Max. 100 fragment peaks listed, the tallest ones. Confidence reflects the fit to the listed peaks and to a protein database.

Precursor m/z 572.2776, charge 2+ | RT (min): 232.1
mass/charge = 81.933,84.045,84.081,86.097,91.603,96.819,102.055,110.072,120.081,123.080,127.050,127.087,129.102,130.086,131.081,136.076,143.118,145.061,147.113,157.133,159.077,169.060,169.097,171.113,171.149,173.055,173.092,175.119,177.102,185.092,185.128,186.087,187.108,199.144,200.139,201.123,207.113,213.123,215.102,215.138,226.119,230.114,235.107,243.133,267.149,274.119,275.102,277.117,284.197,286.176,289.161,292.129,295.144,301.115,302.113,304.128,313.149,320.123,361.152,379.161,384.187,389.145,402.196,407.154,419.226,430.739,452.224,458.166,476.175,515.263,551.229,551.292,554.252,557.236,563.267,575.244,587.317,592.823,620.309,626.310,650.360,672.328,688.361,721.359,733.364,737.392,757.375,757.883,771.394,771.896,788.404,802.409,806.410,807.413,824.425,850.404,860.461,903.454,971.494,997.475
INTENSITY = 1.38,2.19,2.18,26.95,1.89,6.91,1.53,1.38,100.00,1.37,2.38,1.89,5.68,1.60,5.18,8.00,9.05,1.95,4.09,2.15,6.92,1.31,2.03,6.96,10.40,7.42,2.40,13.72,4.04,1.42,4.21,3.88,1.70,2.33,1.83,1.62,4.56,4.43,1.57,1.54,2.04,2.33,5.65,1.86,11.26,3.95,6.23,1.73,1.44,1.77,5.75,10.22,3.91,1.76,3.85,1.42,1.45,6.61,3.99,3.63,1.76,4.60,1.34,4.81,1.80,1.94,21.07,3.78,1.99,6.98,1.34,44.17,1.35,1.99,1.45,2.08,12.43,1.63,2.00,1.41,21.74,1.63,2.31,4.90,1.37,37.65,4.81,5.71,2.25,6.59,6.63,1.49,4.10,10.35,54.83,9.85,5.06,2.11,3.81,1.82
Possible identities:
* N[Deamidated]GFSSVVYNR | 99%
Precursor error: +4.4 ppm
Explained intensity: 59%
Cleavages seen: 8 of 9
Order not fixed by the main ion series: N1-G2
Peak assignments: imm. F 120.08, imm. Y 136.08, a2 145.06, int(SV-H2O) 169.10, int(VV-CO) 171.15, b2 173.06, y1 175.12, int(SV) 187.11, int(VV) 199.14, int(FS-CO) 207.11, int(FS) 235.11, int(SVV) 286.18, y2 289.16, a3 292.13, b3-H2O 302.11, b3 320.12, a4 379.16, b4-H2O 389.15, b4 407.15, y3 452.22, b5-H2O 476.18, y4 551.29, p-H2O^2+ 563.27, b6-H2O 575.24, y5 650.36, y6 737.39, y7-H2O 806.41, y7 824.43, y8 971.49

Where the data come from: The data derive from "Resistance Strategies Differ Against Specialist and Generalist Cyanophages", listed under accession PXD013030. Experimental condition: organism: Synechococcus; treatment: cyanophage infection. Enzyme used for proteolysis: trypsin. How were the spectra acquired? On Q Exactive, using HCD.